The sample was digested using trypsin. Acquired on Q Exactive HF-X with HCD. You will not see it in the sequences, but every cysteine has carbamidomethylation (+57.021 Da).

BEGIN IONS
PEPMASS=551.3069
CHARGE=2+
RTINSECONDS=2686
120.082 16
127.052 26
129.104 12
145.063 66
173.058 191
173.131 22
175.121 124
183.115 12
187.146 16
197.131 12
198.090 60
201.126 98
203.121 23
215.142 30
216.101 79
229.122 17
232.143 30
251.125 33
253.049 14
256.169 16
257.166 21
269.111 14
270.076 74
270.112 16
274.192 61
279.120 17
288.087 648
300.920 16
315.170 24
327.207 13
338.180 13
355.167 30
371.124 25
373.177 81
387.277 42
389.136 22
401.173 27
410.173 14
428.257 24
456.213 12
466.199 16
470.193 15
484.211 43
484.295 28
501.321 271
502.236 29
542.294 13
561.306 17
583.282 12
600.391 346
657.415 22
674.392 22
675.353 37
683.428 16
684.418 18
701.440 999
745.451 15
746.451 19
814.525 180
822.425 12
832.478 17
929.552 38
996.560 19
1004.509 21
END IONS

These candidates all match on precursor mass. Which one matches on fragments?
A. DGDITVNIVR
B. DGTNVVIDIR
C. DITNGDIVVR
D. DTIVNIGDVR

A, i.e. DGDITVNIVR.

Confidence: secure
Annotated peaks: 701.440 y6, 288.087 b3, 600.391 y5, 501.321 y4, 173.058 b2, 814.525 y7, 175.121 y1, 201.126 internal TV, 373.177 a4, 270.076 b3-H2O, 145.063 a2, 274.192 y2, 484.211 b5-H2O, 387.277 y3, 929.552 y8, 215.142 internal IT, 484.295 y4-NH3, 401.173 b4, 315.170 internal TVN, 428.257 internal ITVN, 173.131 internal TV-CO, 257.166 y2-NH3, 684.418 y6-NH3, 229.122 internal DI, 187.146 internal IT-CO, 683.428 y6-H2O, 327.207 internal VNI, 197.131 internal IT-H2O, 583.282 b6-H2O, 183.115 internal TV-H2O